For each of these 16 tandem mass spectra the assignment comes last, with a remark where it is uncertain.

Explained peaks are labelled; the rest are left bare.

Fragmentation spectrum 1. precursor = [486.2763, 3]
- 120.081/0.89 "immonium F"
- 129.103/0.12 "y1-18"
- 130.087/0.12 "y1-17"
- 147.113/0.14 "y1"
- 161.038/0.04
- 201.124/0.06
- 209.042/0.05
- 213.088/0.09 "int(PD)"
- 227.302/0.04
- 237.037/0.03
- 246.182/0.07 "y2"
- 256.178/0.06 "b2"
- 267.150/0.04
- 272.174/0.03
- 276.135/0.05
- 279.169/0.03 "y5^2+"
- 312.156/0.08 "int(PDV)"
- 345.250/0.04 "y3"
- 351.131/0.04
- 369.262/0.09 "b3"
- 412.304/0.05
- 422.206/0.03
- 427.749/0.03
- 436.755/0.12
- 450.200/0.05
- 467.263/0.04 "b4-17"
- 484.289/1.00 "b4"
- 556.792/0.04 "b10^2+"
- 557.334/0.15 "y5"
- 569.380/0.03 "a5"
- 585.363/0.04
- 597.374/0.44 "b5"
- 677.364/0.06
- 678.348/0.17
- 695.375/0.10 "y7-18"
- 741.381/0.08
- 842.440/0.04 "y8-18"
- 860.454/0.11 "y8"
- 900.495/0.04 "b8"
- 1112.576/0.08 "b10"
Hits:
1) RVIDLFSS[-18.0106]PDVVK (confidence 0.45)
2) RVIDLFS[-18.0106]SPDVVK (confidence 0.45)

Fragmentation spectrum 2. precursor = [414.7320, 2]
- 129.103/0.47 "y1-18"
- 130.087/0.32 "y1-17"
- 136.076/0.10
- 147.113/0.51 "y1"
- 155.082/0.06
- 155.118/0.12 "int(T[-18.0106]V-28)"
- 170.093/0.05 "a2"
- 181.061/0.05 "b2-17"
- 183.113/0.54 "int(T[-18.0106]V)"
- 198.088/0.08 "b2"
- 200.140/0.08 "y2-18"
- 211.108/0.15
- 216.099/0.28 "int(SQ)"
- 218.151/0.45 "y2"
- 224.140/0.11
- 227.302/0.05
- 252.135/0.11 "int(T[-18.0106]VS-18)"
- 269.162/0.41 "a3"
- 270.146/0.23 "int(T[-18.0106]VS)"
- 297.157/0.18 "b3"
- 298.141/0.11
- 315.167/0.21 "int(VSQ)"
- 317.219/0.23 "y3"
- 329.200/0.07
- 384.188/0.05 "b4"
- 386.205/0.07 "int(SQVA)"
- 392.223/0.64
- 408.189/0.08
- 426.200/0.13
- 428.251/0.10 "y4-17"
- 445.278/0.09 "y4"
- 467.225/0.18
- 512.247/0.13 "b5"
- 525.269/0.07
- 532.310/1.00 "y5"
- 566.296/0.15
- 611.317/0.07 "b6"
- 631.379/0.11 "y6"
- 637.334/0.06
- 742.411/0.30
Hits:
1) NT[-18.0106]VSQVAK (confidence 0.85)
Calculated mass: 827.4501 Da
Bonds covered: 6 of 7

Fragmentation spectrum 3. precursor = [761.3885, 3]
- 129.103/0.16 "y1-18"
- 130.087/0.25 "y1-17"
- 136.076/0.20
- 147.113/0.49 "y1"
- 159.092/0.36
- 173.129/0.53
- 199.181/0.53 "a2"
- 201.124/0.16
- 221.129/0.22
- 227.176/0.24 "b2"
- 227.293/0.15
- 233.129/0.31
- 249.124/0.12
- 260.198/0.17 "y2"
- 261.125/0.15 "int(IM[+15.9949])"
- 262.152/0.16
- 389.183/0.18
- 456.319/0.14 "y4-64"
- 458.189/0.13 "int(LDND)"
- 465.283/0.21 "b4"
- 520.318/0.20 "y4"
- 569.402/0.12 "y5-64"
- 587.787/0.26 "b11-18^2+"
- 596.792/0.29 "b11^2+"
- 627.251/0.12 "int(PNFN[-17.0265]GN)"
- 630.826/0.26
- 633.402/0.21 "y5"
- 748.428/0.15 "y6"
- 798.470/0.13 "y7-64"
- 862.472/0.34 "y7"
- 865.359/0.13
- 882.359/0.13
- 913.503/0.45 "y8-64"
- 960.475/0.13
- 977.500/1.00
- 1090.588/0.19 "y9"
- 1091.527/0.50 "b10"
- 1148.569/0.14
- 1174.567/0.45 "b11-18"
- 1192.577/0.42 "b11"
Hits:
1) IITHPNFN[-17.0265]GNTLDNDIM[+15.9949]LIK (confidence 0.25)
2) IITHPNFNGN[-17.0265]TLDNDIM[+15.9949]LIK (confidence 0.25)
3) IITHPN[-17.0265]FNGNTLDNDIM[+15.9949]LIK (confidence 0.25)

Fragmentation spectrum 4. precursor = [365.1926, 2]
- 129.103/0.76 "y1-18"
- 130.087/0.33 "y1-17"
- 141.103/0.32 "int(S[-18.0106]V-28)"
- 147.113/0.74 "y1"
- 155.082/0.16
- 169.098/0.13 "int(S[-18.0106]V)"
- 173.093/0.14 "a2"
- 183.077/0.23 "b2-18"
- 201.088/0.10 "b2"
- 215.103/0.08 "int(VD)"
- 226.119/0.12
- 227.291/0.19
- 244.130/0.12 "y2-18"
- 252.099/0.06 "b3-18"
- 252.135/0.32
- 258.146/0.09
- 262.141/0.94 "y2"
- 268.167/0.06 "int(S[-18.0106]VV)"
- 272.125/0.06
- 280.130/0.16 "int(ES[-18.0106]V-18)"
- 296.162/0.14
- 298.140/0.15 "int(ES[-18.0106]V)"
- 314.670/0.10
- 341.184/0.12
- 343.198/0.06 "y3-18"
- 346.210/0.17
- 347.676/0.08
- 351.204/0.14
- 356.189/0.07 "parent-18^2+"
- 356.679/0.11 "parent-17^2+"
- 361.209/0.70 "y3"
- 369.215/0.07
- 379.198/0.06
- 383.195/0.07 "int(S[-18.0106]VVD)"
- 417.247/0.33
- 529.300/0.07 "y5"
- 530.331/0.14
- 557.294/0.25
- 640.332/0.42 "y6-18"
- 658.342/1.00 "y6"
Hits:
1) AES[-18.0106]VVDK (confidence 0.65)
2) AE[-18.0106]SVVDK (confidence 0.25)

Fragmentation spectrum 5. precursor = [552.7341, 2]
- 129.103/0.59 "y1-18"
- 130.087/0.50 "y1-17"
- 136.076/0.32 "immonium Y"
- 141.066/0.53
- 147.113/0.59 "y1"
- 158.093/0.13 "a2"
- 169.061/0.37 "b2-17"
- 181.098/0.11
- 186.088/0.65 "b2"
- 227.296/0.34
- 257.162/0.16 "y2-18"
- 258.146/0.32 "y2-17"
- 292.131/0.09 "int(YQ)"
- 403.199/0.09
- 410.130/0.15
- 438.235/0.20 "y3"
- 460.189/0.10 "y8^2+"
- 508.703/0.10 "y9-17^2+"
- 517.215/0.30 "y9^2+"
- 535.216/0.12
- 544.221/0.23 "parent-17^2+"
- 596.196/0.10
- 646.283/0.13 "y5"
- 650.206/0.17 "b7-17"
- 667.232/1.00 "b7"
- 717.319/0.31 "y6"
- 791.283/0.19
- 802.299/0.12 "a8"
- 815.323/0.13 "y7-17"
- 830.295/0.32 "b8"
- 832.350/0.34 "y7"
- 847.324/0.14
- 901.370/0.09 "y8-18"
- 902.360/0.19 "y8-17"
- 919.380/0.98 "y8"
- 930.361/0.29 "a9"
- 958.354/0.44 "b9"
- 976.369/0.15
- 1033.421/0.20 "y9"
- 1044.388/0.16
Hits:
1) ANSDAADYQK, carrying a sodium ion in place of a proton (+21.982 Da) at an undetermined site (confidence 0.90)

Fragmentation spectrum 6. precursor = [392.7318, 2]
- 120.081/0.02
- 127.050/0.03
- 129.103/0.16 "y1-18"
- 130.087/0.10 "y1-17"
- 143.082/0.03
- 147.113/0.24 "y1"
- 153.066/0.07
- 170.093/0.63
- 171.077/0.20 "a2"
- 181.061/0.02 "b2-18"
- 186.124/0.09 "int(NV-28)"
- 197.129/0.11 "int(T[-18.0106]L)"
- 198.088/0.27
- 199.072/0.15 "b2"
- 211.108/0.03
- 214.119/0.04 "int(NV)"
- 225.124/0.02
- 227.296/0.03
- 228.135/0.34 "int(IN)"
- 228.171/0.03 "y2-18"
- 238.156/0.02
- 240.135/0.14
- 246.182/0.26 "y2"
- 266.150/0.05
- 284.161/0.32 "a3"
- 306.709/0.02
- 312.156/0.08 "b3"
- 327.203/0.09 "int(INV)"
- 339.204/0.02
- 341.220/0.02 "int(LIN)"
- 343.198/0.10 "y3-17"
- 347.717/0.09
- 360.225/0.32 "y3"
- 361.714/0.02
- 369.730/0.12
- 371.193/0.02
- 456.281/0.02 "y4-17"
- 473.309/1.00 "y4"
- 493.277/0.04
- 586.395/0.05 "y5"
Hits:
1) DT[-18.0106]LINVK (confidence 0.55)
2) D[-18.0106]TLINVK (confidence 0.30)

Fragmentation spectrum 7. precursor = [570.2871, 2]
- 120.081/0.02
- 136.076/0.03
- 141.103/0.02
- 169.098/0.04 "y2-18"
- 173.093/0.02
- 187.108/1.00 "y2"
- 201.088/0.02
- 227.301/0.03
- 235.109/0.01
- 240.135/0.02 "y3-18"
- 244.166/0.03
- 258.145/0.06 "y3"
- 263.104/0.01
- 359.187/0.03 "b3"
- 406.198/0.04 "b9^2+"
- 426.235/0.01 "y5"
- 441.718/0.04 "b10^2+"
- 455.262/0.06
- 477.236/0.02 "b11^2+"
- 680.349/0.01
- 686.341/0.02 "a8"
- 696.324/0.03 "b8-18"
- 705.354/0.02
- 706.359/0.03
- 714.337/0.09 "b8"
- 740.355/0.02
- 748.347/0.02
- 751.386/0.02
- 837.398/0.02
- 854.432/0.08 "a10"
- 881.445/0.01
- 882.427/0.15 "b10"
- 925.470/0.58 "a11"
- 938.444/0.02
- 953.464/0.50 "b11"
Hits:
1) AMRPGGGSPAAPA (confidence 0.80)

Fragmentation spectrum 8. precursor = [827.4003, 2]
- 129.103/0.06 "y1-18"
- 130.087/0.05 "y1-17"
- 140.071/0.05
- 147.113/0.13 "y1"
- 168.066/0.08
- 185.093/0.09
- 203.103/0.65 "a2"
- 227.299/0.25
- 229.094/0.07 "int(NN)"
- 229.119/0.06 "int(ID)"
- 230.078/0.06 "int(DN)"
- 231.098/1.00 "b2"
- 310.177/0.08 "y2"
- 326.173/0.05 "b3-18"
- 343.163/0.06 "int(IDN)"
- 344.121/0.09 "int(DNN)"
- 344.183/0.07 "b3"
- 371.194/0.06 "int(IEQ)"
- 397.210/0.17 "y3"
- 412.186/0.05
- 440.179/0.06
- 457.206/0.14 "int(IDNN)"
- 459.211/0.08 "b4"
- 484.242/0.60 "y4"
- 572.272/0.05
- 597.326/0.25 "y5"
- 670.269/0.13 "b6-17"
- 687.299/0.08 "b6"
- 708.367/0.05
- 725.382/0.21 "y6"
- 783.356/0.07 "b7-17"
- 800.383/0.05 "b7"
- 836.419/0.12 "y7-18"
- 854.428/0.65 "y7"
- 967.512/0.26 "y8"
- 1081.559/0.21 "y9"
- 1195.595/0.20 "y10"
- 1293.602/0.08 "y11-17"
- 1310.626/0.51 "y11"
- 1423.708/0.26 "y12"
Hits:
1) TEIDNNIEQISSYK (confidence 0.99)
Calculated mass: 1652.7893 Da
Bonds covered: 12 of 13
Protein match: Keratin, type I cytoskeletal 10 (KRT10, P13645)
Termini: one end was not made by the enzyme

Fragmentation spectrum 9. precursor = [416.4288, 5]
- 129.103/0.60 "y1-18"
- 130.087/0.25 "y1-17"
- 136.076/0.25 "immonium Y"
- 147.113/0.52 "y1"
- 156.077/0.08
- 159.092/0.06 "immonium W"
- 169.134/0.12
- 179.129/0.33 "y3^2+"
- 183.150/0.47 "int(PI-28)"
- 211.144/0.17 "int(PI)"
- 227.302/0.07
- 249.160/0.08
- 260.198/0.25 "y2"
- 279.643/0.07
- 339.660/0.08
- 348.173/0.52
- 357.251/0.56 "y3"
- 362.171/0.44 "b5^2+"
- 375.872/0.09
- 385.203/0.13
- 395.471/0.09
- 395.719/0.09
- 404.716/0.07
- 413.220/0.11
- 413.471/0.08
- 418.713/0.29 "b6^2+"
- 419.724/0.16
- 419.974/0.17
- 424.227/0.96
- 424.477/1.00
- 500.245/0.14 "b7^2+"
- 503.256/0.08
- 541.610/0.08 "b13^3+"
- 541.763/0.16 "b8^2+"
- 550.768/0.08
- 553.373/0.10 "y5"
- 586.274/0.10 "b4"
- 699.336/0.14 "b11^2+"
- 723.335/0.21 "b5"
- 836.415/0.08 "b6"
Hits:
1) DRQWHLYT[-18.0106]VTDKPVPIK (confidence 0.55)
2) DRQWHLYTVT[-18.0106]DKPVPIK (confidence 0.20)
3) DRQWHLYTVTD[-18.0106]KPVPIK (confidence 0.10)

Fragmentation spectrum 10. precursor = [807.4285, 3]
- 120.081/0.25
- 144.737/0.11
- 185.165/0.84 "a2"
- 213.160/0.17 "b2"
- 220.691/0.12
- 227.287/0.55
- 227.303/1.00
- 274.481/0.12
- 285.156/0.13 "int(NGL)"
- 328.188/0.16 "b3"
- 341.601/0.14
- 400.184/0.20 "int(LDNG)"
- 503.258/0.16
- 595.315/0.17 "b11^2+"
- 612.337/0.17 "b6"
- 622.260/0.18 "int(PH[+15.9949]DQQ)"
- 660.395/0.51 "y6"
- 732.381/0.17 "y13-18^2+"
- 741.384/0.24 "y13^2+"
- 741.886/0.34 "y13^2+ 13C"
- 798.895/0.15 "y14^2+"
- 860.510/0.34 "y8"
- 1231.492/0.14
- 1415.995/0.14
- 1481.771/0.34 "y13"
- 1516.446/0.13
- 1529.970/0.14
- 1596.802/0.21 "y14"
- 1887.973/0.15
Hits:
1) VLDNGLLVDPH[+15.9949]DQQSISEALLK (confidence 0.35)
2) VLDNGLLVDP[+15.9949]HDQQSISEALLK (confidence 0.05)

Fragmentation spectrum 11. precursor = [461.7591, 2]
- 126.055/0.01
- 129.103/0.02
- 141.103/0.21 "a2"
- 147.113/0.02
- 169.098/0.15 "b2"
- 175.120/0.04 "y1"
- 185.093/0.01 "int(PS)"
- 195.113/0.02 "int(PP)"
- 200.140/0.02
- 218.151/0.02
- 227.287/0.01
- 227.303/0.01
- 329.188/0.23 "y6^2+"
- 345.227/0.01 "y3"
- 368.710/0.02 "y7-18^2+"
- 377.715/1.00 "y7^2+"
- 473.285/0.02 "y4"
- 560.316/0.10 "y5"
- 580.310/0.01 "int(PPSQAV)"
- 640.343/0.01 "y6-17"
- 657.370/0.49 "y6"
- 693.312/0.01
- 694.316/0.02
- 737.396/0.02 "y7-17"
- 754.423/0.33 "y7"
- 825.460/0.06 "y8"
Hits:
1) PAPPSQAVR (confidence 0.99)
Calculated mass: 921.5032 Da
Bonds covered: 7 of 8
Protein match: RGG repeats nuclear RNA binding protein C (RGGC, Q9LVT8)

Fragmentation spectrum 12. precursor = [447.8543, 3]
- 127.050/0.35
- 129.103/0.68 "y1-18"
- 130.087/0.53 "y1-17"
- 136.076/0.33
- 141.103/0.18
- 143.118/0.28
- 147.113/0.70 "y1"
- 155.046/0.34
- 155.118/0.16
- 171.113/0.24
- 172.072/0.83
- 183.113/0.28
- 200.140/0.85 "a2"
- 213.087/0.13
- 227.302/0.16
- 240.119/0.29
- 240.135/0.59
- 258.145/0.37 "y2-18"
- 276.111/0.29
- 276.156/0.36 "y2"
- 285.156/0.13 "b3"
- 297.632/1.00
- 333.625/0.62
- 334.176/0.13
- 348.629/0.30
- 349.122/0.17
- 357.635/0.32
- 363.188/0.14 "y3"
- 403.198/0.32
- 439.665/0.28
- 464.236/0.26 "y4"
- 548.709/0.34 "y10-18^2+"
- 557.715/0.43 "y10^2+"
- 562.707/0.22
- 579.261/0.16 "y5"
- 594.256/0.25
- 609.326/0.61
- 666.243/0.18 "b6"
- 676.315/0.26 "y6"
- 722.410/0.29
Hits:
1) NIGLDDPDTSEK with a calcium ion in place of two protons (+37.947 Da); the site is not settled (confidence 0.90)
Protein match: Acetyl-CoA carboxylase 1 (ACC1, Q38970)

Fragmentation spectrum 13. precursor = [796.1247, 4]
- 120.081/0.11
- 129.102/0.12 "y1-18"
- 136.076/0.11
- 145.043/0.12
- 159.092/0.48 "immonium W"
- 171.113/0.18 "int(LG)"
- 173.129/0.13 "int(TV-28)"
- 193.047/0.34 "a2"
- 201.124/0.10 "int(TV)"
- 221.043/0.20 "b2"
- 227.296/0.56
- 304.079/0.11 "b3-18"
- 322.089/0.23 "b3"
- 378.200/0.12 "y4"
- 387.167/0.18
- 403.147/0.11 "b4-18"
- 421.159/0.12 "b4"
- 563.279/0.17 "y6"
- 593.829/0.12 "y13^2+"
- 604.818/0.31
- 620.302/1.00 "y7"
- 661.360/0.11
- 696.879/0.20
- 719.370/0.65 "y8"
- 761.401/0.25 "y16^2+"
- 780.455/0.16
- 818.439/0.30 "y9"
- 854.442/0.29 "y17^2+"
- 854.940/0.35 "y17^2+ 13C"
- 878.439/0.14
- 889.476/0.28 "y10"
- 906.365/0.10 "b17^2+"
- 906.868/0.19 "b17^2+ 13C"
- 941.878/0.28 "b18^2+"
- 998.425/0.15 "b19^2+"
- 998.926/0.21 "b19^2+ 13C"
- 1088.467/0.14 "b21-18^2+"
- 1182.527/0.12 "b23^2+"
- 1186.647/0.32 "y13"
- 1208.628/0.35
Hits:
1) AC[+45.9877]TVLGDHGGEGMSLWEALPTVAVVGGQSSGK + a sodium ion in place of a proton (+21.982 Da) (site open) (confidence 0.40)

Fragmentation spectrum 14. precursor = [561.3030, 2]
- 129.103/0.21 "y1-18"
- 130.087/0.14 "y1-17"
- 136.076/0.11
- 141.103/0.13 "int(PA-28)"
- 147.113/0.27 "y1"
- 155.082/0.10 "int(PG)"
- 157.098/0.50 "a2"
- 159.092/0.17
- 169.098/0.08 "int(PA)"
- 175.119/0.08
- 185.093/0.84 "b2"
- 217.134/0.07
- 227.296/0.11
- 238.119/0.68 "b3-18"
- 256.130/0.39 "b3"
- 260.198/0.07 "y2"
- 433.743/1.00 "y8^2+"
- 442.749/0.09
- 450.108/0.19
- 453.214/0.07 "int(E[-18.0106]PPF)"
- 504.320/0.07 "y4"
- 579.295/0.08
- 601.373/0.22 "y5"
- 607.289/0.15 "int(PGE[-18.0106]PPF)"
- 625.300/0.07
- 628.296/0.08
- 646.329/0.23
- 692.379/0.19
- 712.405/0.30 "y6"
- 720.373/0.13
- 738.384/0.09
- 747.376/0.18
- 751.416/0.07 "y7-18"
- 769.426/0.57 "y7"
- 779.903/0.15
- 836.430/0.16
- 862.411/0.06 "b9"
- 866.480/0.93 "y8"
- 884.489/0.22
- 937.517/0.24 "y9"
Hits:
1) SPAPGE[-18.0106]PPFIK (confidence 0.90)
Calculated mass: 1120.5917 Da
Bonds covered: 8 of 10

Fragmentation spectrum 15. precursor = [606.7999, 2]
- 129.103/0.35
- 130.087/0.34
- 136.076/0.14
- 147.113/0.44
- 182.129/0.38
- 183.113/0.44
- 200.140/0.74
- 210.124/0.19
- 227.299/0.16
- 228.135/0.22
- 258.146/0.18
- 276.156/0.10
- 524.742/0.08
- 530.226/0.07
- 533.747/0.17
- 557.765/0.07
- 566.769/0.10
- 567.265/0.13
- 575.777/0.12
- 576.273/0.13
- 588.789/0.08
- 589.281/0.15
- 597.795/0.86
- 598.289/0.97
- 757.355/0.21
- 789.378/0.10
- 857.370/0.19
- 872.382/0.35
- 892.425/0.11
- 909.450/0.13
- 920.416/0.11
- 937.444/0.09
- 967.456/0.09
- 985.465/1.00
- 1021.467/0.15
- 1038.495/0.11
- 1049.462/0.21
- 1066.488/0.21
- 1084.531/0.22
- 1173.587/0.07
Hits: unassigned

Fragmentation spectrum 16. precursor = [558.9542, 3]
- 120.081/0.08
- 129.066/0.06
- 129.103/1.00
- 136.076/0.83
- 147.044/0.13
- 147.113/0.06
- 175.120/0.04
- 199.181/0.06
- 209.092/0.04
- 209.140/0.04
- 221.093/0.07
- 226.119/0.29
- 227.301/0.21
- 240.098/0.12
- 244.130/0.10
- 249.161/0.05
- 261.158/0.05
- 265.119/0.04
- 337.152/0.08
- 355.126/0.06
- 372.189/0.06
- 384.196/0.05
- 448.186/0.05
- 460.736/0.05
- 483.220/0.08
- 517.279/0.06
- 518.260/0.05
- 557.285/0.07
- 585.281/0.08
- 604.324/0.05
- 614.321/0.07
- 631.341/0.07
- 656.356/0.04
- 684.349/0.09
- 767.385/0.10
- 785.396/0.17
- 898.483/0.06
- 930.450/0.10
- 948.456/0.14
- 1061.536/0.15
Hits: no peptide assigned

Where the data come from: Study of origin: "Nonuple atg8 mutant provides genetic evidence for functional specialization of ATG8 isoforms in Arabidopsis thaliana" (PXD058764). Sample source (organism): Arabidopsis thaliana. Sample conditions: strain: Col-0; material: seedlings, 7-day-old; extract: streptavidin pull-down of biotinylated proteins, on-bead trypsin digest. Digestion: trypsin. Precursors were fragmented using HCD; instrument: Orbitrap Exploris 480.